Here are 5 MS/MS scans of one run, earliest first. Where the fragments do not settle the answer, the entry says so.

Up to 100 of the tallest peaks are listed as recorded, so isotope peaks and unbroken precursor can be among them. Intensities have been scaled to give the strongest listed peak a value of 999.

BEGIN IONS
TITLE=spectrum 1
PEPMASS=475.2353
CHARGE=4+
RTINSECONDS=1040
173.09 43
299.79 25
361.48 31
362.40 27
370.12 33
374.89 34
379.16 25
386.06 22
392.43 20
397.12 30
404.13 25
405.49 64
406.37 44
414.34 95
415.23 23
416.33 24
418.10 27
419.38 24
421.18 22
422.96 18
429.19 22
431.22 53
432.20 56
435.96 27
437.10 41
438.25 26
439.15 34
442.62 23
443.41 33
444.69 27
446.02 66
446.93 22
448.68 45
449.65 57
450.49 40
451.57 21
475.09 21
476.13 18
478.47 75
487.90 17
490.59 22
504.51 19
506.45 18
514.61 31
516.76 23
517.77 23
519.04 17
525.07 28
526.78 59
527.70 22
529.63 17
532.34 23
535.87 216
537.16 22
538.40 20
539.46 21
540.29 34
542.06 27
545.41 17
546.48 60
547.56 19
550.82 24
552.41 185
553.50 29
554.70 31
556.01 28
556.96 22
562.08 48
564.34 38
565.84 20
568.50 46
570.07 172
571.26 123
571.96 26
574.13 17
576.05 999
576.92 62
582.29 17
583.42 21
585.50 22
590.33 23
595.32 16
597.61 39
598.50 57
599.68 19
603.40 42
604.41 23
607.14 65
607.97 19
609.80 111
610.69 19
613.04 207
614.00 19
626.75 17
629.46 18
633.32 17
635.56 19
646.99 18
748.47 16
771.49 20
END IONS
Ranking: {"ATANRN[Deamidated]QADGAGTAHVSAGK": "45%", "ATAN[Deamidated]RNQADGAGTAHVSAGK": "35%", "ATANRNQ[Deamidated]ADGAGTAHVSAGK": "10%"}
Identified fragments (best match): b2 173.09 | y9^2+ 414.34 | y12^2+ 535.87 | y17^3+ 552.41 | y18-H2O^3+ 570.07 | y18^3+ 576.05 | y19^3+ 609.80

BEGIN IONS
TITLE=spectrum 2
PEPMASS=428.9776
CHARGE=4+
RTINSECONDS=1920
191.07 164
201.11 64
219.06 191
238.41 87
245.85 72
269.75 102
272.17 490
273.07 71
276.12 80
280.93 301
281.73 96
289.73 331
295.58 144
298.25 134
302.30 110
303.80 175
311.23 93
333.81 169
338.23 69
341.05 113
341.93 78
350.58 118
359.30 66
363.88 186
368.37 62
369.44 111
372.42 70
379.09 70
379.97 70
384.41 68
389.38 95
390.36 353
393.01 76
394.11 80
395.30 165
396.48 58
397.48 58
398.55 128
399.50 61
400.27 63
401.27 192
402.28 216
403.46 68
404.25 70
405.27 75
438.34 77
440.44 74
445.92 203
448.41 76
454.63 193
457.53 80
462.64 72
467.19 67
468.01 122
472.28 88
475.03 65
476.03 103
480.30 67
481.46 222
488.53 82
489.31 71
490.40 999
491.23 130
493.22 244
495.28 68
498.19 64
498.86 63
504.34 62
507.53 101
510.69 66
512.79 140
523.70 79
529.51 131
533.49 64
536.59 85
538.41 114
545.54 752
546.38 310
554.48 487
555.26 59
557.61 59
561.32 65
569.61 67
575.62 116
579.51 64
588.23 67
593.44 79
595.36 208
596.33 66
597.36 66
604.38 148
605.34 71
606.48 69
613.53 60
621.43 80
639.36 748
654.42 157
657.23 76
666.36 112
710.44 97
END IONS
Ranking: {"[Formyl]-KHQALQAEIAGHEPR": "55%", "K[Formyl]HQALQAEIAGHEPR": "20%", "something unlisted": "25%"}
Identified fragments (best match): y2 272.17 | b2-H2O 276.12 | b5^2+ or y8^3+ 303.80 | y7^2+ 390.36 | y3 401.27 | y9^2+ 490.40 | b4 493.22 | y4 538.41 | y10^2+ 554.48 | y5 595.36 | y5 isotope 596.33 | y6 666.36 | y13^2+ 710.44

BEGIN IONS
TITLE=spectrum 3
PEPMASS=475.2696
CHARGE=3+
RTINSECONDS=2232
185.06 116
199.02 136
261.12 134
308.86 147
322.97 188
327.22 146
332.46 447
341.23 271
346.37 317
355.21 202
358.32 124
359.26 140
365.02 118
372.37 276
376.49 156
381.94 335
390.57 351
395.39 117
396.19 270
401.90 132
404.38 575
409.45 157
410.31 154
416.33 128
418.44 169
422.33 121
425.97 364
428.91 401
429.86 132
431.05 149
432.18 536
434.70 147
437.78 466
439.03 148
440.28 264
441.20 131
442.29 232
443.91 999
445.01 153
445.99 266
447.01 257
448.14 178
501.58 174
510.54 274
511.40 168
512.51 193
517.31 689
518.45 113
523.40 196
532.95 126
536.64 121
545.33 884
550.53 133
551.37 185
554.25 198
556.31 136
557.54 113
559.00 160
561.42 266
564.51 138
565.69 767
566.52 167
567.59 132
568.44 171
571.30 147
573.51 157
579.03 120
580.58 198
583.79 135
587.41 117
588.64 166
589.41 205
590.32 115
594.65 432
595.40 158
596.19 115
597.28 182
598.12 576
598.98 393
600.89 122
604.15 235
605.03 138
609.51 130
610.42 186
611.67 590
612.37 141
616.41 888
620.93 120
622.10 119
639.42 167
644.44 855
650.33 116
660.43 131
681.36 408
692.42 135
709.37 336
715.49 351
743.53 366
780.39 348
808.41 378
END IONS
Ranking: no confident match

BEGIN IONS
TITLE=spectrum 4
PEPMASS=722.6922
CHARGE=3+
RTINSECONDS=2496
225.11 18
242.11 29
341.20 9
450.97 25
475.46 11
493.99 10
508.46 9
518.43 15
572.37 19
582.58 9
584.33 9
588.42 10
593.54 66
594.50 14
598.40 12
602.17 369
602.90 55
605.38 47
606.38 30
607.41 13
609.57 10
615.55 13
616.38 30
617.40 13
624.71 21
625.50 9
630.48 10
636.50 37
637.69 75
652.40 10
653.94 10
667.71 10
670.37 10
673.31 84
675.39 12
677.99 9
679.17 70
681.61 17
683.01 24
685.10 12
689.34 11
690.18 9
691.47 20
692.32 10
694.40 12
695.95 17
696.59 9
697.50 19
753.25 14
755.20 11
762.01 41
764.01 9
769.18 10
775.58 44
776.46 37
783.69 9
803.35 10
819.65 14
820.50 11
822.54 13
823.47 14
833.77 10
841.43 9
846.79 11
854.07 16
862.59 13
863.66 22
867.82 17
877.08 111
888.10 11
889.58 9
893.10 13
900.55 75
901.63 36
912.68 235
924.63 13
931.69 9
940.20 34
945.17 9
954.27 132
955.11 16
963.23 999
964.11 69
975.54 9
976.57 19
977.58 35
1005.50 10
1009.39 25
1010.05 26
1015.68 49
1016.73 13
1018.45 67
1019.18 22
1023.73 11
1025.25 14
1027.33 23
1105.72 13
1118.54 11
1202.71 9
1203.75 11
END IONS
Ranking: {"LQTAS[Formyl]DESYKDPTNIQLSK": "60%", "LQTASDES[Formyl]YKDPTNIQLSK": "20%", "something unlisted": "20%"}
Identified fragments (best match): b2 242.11 | y8^2+ 450.97 | b12-H2O^2+ 673.31 | y13^2+ 762.01 | y15^2+ 877.08 | y8 900.55 | y8 isotope 901.63 | y16^2+ 912.68 | y17-H2O^2+ 954.27 | y17^2+ 963.23 | y9 1015.68 | y9 isotope 1016.73 | y18^2+ 1027.33

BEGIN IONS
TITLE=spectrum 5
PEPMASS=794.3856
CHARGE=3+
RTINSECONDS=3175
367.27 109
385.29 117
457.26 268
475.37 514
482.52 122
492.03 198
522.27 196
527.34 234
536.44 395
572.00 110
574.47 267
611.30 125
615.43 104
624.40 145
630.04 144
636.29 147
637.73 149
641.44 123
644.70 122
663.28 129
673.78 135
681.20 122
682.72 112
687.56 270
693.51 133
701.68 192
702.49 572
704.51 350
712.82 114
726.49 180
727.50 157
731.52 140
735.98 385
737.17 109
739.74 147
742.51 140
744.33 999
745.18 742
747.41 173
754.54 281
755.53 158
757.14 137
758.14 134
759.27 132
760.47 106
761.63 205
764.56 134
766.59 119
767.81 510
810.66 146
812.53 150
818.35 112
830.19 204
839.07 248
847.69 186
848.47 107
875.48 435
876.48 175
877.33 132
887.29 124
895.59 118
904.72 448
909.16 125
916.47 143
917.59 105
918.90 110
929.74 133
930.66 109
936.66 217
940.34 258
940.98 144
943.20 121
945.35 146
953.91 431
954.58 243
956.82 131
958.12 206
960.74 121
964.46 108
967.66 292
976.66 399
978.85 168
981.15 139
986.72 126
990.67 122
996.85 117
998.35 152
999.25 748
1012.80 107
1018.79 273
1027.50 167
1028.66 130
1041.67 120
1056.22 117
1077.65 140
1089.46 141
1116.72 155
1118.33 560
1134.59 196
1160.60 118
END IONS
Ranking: {"QTTAPAT[Formyl]MSTAASGTTMGLVEQAK": "35%", "[Formyl]-QTTAPATMSTAASGTTMGLVEQAK": "30%", "something unlisted": "35%"}
Identified fragments (best match): b4-NH3 385.29 | y4 475.37 | y5 574.47 | b13^2+ 624.40 | y14^2+ 682.72 | y6 687.56 | b8-H2O 812.53 | y8 875.48 | y8 isotope 876.48 | b19^2+ 904.72 | b20^2+ 953.91 | y9 976.66 | b21^2+ 1018.79 | y10 1077.65 | y11-H2O 1116.72 | b23^2+ 1118.33 | b12 1160.60

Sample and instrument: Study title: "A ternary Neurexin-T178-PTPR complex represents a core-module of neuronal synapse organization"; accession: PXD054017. Species in the dataset: Mus musculus and Rattus norvegicus. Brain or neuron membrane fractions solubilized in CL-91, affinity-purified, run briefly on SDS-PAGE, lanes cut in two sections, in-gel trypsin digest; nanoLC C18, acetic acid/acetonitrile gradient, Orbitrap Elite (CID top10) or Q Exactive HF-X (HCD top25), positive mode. The enzyme used for digestion was trypsin. The peptide ions were fragmented by CID. Expect fragment mass errors of up to 0.5 m/z.